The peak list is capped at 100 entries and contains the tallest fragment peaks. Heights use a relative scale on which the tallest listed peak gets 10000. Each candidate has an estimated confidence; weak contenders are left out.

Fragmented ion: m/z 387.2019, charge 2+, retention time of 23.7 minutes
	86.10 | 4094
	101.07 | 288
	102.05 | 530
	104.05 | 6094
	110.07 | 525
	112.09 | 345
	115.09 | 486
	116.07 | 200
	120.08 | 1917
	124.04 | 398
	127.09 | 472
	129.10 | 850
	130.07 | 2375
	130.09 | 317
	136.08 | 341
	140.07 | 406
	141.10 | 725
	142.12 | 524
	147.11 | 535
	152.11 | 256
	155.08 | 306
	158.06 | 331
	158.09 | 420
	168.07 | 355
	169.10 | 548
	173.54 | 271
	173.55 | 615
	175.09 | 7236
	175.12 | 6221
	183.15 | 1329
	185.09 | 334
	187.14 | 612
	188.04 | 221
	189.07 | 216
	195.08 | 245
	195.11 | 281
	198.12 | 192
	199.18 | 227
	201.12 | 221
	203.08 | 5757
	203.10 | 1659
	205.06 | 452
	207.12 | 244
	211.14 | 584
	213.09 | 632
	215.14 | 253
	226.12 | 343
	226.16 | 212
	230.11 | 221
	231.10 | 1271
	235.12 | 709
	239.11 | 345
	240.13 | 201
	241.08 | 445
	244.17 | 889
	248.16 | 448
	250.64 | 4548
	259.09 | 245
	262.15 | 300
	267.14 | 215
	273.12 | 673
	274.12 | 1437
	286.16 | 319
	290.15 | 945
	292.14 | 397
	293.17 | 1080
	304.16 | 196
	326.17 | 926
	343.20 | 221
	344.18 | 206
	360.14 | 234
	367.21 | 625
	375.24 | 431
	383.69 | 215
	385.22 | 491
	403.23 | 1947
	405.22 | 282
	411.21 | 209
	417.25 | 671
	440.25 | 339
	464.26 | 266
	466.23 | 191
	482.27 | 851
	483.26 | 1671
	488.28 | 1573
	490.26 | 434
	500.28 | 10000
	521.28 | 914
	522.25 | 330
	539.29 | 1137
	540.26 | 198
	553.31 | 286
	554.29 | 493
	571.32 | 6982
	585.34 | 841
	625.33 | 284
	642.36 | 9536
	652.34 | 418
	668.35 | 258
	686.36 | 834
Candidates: {"MAAPIDR": "99%"}
Modifications: none | Mass error: -1.2 ppm | Bond coverage: 6 of 6 | From protein: Heterogeneous nuclear ribonucleoprotein M (Hnrnpm, Q9D0E1) | Location: 496-502 | Stretches of unproven order: none
Annotated peaks: 500.28: y4; 642.36: y6; 175.09: a2; 571.32: y5; 175.12: y1; 104.05: Imm-M; 203.08: b2; 250.64: y4++; 86.10: Imm-L/I; 403.23: y3; 483.26: y4-NH3; 274.12: b3; 183.15: internal-PI-CO; 290.15: y2; 326.17: internal-PID; 482.27: y4-H2O; 141.10: internal-AP-CO; 273.12: y2-NH3; 211.14: internal-PI; 169.10: internal-AP; 554.29: y5-NH3; 385.22: y3-H2O; 158.09: y1-NH3; 112.09: Imm-R-NH3; 286.16: y5++; 553.31: y5-H2O; 625.33: y6-NH3; 240.13: internal-AAP

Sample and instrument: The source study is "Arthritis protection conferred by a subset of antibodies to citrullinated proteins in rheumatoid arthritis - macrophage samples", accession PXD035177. Organism of origin: Mus musculus. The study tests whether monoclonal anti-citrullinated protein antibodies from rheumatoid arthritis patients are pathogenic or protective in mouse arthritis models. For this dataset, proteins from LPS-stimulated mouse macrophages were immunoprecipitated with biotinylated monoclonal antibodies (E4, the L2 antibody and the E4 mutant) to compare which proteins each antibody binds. Experimental condition: material: macrophage protein extract; treatment: LPS stimulation overnight; dose: 500 ng/ml LPS; extract: immunoprecipitation with biotinylated monoclonal antibody. Digestion was done with trypsin. How were the spectra acquired? On Orbitrap Fusion Lumos, using HCD.